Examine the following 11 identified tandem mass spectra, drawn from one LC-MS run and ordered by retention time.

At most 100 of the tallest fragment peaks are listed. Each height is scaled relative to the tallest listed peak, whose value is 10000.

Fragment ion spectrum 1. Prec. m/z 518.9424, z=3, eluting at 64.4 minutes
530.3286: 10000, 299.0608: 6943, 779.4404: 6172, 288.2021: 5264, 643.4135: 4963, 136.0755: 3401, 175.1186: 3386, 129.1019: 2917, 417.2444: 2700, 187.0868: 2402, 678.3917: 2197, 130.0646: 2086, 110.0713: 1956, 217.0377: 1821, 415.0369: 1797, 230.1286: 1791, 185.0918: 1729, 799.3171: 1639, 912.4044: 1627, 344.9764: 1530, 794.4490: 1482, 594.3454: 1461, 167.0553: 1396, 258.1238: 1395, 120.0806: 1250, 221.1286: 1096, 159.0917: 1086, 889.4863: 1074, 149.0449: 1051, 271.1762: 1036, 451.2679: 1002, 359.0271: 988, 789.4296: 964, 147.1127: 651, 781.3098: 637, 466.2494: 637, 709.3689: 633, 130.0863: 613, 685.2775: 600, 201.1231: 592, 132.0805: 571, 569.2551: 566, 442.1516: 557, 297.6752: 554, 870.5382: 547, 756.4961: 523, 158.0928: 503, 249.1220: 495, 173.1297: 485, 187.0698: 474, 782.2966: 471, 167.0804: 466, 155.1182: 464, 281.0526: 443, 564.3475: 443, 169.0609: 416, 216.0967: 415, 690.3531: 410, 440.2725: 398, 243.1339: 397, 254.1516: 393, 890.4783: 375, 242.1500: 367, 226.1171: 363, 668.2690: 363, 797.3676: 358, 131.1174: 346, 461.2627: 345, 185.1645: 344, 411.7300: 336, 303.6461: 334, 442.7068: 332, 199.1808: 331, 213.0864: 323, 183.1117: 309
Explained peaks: y4 at 530.33, y2 at 288.20, y5 at 643.41, y1 at 175.12, y3 at 417.24, a2 at 185.09, b7 at 799.32, b8 at 912.40, y2-NH3 at 271.18, b7-H2O at 781.31, b6 at 685.28, b4 at 442.15, y7 at 870.54, y6 at 756.50, y1-NH3 at 158.09, b7-NH3 at 782.30, b2 at 213.09
What it could be:
* DPNDDKNIILEIR, probability 99%
PTMs: none; Chemical formula: C66H111N19O24; Mass error: +0.3 ppm; Source protein: Peptide chain release factor 1 (prfA, Q8DU64); Protein positions: 106-118; Measured neutral mass: 1553.805 Da

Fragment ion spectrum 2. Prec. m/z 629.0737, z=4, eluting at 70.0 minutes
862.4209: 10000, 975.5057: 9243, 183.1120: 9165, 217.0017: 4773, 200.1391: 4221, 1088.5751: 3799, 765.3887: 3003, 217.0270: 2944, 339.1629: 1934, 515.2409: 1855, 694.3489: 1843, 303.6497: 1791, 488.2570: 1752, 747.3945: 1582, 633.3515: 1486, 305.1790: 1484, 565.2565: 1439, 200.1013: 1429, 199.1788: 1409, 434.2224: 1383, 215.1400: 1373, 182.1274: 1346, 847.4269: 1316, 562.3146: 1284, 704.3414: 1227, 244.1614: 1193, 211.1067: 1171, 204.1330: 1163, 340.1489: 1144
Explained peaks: y8 at 862.42, y9 at 975.51, a2 at 200.14, y10 at 1088.58, b7-H2O at 765.39, b3-H2O at 339.16, b6-H2O at 694.35, y9²⁺ at 488.26, y7 at 747.39, y6 at 633.35, y3 at 305.18, int. QA at 200.10, y4 at 434.22, y5 at 562.31, b13-H2O²⁺ at 704.34, b2-NH3 at 211.11, y2 at 204.13, b3-NH3 at 340.15
What it could be:
* QVELNQAKDEAAQIIDNAKETGK, probability 90%
PTMs: none; Chemical formula: C105H177N31O40; Mass error: -4.5 ppm; Source protein: ATP synthase subunit b (atpF, P95785); Protein positions: 68-90; Measured neutral mass: 2512.266 Da

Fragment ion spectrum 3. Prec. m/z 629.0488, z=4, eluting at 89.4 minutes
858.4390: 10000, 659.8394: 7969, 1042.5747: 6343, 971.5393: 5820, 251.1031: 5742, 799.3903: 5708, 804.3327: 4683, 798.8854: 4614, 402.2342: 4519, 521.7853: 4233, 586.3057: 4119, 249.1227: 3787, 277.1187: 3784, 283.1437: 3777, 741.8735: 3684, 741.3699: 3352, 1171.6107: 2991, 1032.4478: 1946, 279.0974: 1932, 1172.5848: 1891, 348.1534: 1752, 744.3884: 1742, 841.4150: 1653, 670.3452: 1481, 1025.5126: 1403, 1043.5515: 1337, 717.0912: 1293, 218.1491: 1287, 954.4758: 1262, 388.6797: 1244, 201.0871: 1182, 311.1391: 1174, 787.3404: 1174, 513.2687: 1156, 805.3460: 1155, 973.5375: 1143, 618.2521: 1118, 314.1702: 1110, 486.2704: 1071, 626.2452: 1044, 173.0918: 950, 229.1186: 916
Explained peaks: y8 at 858.44, y12²⁺ at 659.84, y10 at 1042.57, y9 at 971.54, int. DY-CO at 251.10, y14²⁺ iso1 at 799.39, b6 at 804.33, y14²⁺ at 798.89, y4 at 402.23, y10²⁺ at 521.79, y11²⁺ at 586.31, int. FE-CO at 249.12, int. FE at 277.12, int. YF-CO at 283.14, y13²⁺ iso1 at 741.87, y13²⁺ at 741.37, y11 at 1171.61, b8 at 1032.45, int. DY at 279.10, int. FEA at 348.15, y7 at 744.39, y8-NH3 at 841.42, y6-NH3 at 670.35, y2 at 218.15, int. EA at 201.09, int. YF at 311.14, y5-H2O at 513.27, b5 at 618.25, int. EAI at 314.17, y9²⁺ at 486.27, int. EA-CO at 173.09, int. LD at 229.12
What it could be:
* MNKEDWLDYFEAINGREPSAK, probability 99%
PTMs: none; Chemical formula: C111H165N29O36S; Mass error: -1.3 ppm; Source protein: Beta-carotene 15,15'-monooxygenase (IGS65_005420, A0AAX1K0W6); Protein positions: 1-21; Measured neutral mass: 2512.166 Da

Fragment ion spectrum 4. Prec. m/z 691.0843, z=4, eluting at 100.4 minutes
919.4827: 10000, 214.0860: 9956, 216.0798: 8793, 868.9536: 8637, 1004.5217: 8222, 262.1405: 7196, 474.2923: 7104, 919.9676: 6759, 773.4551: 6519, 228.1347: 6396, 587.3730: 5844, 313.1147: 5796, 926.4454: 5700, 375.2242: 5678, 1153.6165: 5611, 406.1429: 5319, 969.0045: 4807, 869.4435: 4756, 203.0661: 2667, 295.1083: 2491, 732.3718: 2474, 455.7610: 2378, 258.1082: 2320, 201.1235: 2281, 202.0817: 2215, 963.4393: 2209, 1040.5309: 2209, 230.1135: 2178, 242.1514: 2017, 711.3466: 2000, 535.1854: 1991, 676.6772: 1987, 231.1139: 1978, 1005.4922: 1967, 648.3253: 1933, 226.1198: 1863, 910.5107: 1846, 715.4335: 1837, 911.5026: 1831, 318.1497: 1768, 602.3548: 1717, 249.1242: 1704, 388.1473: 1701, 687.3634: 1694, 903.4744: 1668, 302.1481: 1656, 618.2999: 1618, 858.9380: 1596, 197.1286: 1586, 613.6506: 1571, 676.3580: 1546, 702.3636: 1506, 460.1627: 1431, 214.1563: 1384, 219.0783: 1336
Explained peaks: y15²⁺ at 919.48, y14²⁺ at 868.95, y17²⁺ at 1004.52, y2 at 262.14, y4 at 474.29, y6 at 773.46, y5 at 587.37, b3-H2O at 313.11, y3 at 375.22, y16²⁺ at 969.00, b2 at 203.07, int. FM[Oxidation] at 295.11, y7²⁺ at 455.76, int. QE at 258.11, int. VT at 201.12, int. QE-CO at 230.11, y7 at 910.51, int. M[Oxidation]AV at 318.15, y11-NH3²⁺ at 676.36, b4 at 460.16, int. M[Oxidation]A at 219.08
What it could be:
* DSQEFM[Oxidation]AVTPDRTDLEHWLVLDK, probability 99%
PTMs: oxidation on M6; Chemical formula: C121H185N31O41S; Mass error: +0.6 ppm; Source protein: Proline--tRNA ligase (proS, Q8DSJ9); Protein positions: 206-228; Measured neutral mass: 2760.308 Da

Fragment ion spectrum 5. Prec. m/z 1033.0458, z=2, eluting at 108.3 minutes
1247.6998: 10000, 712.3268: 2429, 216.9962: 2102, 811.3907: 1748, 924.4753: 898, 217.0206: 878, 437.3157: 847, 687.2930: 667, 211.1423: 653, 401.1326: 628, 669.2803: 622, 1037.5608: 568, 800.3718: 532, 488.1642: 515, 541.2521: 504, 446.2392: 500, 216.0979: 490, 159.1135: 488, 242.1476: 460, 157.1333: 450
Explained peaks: y12 at 1247.70, y7 at 712.33, y8 at 811.39, y9 at 924.48, b7-H2O at 687.29, int. IP at 211.14, b4-NH3 at 401.13, y10 at 1037.56, b8-H2O at 800.37, b5-NH3 at 488.16, b2 at 216.10
What it could be:
* QSSDSSLIPLIIVGNYSSGK, probability 90%
PTMs: none; Chemical formula: C90H149N23O32; Mass error: +1.5 ppm; Source protein: Dynamin N-terminal domain-containing protein (SMU_682, Q8DV34); Protein positions: 142-161; Measured neutral mass: 2064.077 Da

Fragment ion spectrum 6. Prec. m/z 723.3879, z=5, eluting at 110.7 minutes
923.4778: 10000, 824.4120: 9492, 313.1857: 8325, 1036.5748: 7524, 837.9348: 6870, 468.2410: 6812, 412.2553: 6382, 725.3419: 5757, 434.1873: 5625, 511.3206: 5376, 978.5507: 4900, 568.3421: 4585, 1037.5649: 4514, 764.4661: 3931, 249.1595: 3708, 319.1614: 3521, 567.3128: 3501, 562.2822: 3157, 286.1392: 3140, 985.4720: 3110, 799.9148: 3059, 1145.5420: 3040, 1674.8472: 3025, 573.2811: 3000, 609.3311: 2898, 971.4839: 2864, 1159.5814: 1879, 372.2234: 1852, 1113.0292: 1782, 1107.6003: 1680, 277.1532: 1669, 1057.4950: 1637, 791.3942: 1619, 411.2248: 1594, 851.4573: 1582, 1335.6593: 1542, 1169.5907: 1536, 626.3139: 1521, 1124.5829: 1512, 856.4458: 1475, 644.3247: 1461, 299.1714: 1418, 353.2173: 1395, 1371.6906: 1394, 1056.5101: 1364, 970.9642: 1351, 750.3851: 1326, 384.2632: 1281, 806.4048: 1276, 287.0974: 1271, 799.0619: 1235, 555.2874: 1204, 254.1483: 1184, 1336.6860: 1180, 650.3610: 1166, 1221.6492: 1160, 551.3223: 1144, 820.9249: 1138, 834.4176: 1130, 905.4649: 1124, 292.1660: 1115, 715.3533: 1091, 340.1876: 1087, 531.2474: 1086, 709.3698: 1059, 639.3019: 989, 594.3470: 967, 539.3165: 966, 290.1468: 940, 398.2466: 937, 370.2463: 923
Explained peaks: y8 at 923.48, y7 at 824.41, b3 at 313.19, y9 at 1036.57, y15²⁺ at 837.93, b4 at 412.26, y6 at 725.34, y4 at 434.19, b5 at 511.32, b10 at 978.55, b6 at 568.34, b8 at 764.47, y3 at 319.16, y5 at 562.28, int. DVA at 286.14, y15 at 1674.85, y21²⁺ at 1159.58, y10 at 1107.60, int. PVVD at 411.22, int. AQV at 299.17, int. VVGP at 353.22, y7-H2O at 806.40, int. VGP at 254.15, y11 at 1221.65, b6-NH3 at 551.32, y8-H2O at 905.46, int. YK at 292.17, int. LPE at 340.19, int. AFA at 290.15
What it could be:
* IAQVVGPVVDVAFATDDKLPEINNALVVYKDGDK, probability 99%
PTMs: none; Chemical formula: C163H262N40O52; Mass error: -1.5 ppm; Source protein: ATP synthase subunit beta (atpD, P95789); Protein positions: 6-39; Measured neutral mass: 3611.903 Da

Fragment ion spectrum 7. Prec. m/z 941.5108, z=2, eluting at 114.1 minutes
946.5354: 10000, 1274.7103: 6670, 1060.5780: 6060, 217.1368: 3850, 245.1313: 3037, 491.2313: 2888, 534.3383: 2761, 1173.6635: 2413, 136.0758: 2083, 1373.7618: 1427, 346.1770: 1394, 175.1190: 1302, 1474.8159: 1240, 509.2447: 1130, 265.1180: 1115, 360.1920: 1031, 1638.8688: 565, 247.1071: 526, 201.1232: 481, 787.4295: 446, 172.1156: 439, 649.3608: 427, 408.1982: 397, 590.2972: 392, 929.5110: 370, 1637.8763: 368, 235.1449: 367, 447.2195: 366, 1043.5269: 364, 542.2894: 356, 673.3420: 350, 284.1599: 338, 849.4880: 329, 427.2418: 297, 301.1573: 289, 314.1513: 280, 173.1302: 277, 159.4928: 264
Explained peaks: y8 at 946.54, y11 at 1274.71, y9 at 1060.58, a2 at 217.14, b2 at 245.13, b4-H2O at 491.23, y4 at 534.34, y10 at 1173.66, imm Y at 136.08, y12 at 1373.76, y1 at 175.12, y13 at 1474.82, b4 at 509.24, int. YT at 265.12, y14 iso1 at 1638.87, int. YT-H2O at 247.11, int. TV at 201.12, y5 at 649.36, b3 at 408.20, b5-H2O at 590.30, y8-NH3 at 929.51, y14 at 1637.88, y7 at 849.49, int. TV-CO at 173.13
What it could be:
* MIYTVTLNPSIDFIVR, probability 99%
PTMs: none; Chemical formula: C87H140N20O24S; Mass error: +0.0 ppm; Source protein: Tagatose-6-phosphate kinase (fxpB, Q8KWU0); Protein positions: 1-16; Measured neutral mass: 1881.007 Da

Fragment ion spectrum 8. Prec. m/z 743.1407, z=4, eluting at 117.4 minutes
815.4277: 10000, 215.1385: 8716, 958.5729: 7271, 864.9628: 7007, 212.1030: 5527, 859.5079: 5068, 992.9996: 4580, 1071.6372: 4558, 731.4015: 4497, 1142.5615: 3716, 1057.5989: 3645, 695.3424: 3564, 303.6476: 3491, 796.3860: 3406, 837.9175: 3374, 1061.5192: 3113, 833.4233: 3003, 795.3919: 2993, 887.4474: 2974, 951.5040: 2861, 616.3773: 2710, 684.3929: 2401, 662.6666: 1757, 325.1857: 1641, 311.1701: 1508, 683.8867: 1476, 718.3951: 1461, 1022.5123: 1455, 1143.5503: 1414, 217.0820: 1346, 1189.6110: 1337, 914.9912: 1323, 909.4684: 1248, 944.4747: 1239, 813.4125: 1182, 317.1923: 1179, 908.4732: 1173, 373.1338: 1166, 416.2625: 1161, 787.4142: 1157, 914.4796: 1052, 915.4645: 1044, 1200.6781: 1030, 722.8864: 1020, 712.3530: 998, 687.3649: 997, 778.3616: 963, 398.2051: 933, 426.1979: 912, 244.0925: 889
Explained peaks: y15²⁺ at 815.43, int. LT at 215.14, y9 at 958.57, y16²⁺ at 864.96, y8 at 859.51, y10 at 1071.64, y7 at 731.40, b11 at 1142.56, b7-NH3 at 695.34, b8-NH3 at 796.39, b8-H2O at 795.39, y6 at 616.38, y19²⁺ at 1022.51, int. TD at 217.08, b9-NH3 at 909.47, b8 at 813.41, y3 at 317.19, b9-H2O at 908.47, int. EDQ at 373.13, y4 at 416.26, y17²⁺ at 914.48, y11 at 1200.68, b7 at 712.35, int. DQ at 244.09
What it could be:
* QGAIDNLTLTDVVGEDQEIVKDSLVAAR, probability 99%
PTMs: none; Chemical formula: C126H213N35O47; Mass error: -0.5 ppm; Source protein: Wall-associated protein (wapA, P11000); Protein positions: 206-233; Measured neutral mass: 2968.534 Da

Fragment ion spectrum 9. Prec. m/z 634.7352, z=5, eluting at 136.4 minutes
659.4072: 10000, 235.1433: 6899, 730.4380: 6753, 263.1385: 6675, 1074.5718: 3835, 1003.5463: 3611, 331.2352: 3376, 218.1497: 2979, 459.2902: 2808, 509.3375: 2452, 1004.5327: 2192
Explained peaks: y6 at 659.41, a2 at 235.14, y7 at 730.44, b2 at 263.14, y11 at 1074.57, y10 at 1003.55, y3 at 331.24, y2 at 218.15, y4 at 459.29
What it could be:
* VYATYTQEQVDKIVAAMALAGSEASLQLAK, probability 90%
PTMs: none; Chemical formula: C140H229N35O46S; Mass error: +0.6 ppm; Source protein: Aldehyde-alcohol dehydrogenase (adhE, A0AAX1K2M4); Protein positions: 33-62; Measured neutral mass: 3168.640 Da

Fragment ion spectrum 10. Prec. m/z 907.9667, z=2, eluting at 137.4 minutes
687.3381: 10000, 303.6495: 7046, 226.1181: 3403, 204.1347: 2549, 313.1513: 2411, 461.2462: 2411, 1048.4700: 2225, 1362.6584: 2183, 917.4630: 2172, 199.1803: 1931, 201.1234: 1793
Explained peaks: y6 at 687.34, int. PQ at 226.12, y2 at 204.13, int. PQS at 313.15, y4 at 461.25, y8 at 917.46, a2 at 201.12
What it could be:
* DIPQSLLMMVPEAWGK, probability 90%
PTMs: none; Chemical formula: C82H131N19O23S2; Mass error: +4.5 ppm; Source protein: Glutamate synthase large subunit (gltB, A0AAX1K0V6); Protein positions: 295-310; Measured neutral mass: 1813.919 Da

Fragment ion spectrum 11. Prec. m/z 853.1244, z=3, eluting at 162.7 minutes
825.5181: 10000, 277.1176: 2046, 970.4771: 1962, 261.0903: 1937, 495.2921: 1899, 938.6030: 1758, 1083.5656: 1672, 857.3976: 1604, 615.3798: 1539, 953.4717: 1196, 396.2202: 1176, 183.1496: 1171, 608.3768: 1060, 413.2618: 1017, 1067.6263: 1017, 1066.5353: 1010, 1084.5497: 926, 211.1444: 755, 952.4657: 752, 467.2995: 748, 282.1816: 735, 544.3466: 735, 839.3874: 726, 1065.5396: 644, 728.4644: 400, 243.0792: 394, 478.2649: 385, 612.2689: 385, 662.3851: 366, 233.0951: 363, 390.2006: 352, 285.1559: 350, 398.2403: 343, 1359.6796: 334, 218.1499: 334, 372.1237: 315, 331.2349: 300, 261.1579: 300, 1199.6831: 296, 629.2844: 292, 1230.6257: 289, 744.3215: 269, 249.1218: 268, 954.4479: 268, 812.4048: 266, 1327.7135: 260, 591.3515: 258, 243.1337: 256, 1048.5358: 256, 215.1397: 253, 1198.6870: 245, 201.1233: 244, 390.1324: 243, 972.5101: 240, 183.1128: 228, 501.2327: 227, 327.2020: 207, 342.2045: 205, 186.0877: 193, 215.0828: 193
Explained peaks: y8 at 825.52, int. FE at 277.12, b9 at 970.48, int. EM at 261.09, int. PLANV at 495.29, y9 at 938.60, b10 at 1083.57, b8 at 857.40, y6 at 615.38, b9-NH3 at 953.47, int. PLAN at 396.22, int. LP-CO at 183.15, int. PLANVL at 608.38, y8²⁺ at 413.26, y10 at 1067.63, b10-NH3 at 1066.54, int. LP at 211.14, b9-H2O at 952.47, int. PLA at 282.18, y5 at 544.35, b8-H2O at 839.39, b10-H2O at 1065.54, y7 at 728.46, int. EM-H2O at 243.08, b6-NH3 at 612.27, int. EM-CO at 233.10, int. LFE at 390.20, int. ANV at 285.16, int. LANV at 398.24, b12 at 1359.68, y2 at 218.15, int. EME-H2O at 372.12, y3 at 331.23, int. LF at 261.16, y11 iso1 at 1199.68, b6 at 629.28, b11 at 1230.63, int. FE-CO at 249.12, y12 at 1327.71, int. EL at 243.13, int. EL-CO at 215.14, y11 at 1198.69, b2 at 201.12, int. EME at 390.13, b2-H2O at 183.11, b5 at 501.23, int. NVL at 327.20, int. LDL at 342.20, int. AN at 186.09
What it could be:
* LSANDQLDLLFEMELPLANVLAK, probability 99%
PTMs: none; Chemical formula: C115H189N27O36S; Mass error: +0.2 ppm; Source protein: DNA polymerase I (polA, A0AAX1K1A8); Protein positions: 465-487; Measured neutral mass: 2556.351 Da

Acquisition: The sample comes from Streptococcus mutans serotype C. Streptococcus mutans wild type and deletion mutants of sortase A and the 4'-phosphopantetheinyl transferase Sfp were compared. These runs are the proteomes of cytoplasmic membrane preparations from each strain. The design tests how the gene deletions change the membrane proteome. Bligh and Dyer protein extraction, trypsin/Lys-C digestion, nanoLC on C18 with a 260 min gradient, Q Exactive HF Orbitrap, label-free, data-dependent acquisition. Recorded for this sample: material: cytoplasmic membrane; medium: Terleckyj defined medium; genotype: srtA deletion. The proteins were cleaved with trypsin. What were the spectra measured on? Q Exactive HF.